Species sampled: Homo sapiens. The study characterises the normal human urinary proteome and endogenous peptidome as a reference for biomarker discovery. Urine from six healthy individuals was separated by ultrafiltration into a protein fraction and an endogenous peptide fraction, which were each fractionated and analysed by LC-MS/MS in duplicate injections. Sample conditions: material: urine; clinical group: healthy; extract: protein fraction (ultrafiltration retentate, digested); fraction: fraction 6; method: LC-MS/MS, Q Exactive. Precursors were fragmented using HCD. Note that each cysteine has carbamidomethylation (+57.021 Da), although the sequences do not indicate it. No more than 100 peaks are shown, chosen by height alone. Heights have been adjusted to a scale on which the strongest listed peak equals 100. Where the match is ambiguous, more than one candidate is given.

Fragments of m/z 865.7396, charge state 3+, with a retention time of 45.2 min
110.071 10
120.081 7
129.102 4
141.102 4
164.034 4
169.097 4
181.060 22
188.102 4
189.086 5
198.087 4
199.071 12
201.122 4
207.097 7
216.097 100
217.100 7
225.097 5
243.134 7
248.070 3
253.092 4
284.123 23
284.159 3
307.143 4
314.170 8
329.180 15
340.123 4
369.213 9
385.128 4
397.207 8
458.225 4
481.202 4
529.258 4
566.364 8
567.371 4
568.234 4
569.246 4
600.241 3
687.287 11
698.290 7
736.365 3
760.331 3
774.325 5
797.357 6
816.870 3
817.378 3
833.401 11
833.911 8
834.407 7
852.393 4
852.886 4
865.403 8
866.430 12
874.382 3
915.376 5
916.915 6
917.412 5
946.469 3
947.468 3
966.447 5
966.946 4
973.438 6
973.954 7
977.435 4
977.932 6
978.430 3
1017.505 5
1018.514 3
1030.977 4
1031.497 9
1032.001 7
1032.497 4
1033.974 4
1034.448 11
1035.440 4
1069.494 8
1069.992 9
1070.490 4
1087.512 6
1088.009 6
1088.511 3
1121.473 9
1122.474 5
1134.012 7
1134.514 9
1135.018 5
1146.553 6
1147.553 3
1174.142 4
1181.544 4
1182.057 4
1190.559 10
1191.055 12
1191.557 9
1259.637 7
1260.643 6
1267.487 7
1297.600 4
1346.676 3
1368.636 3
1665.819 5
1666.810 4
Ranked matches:
1) SQLEAIFLRDWDSPYSHDLDTS (99%)
Mods: none | Mass error: +1.7 ppm | Intensity explained: 50% | Backbone bonds with an ion: 10 of 21 | Protein: 5'-3' exonuclease PLD3 (PLD3, Q8IV08) | Protein positions: 458-479 | Neutral mass: 2594.197 Da
Fragment ions: {"216.097": "b2", "329.180": "b3", "1191.055": "y20^2 13C", "199.071": "b2-NH3", "687.287": "y6", "1034.448": "y9", "1190.559": "y20^2", "110.071": "immonium H", "1121.473": "y10", "1191.557": "y20^2 13C2", "1069.992": "y18^2 13C", "1134.514": "y19^2 13C", "314.170": "LEA internal", "1069.494": "y18^2", "217.100": "b2 13C", "1134.012": "y19^2", "207.097": "y2", "120.081": "immonium F", "243.134": "LE internal", "977.932": "y16^2 13C", "225.097": "SH internal", "774.325": "y7", "1135.018": "y19^2 13C2", "189.086": "y2-H2O", "1122.474": "y10 13C", "529.258": "b5", "481.202": "HDLD internal", "1033.974": "y17^2", "458.225": "b4", "977.435": "y16^2", "198.087": "b2-H2O", "1181.544": "y20-H2O^2", "253.092": "HD internal", "340.123": "SHD internal", "188.102": "a2", "1070.490": "y18^2 13C2", "600.241": "PYSHD internal", "978.430": "y16^2 13C2"}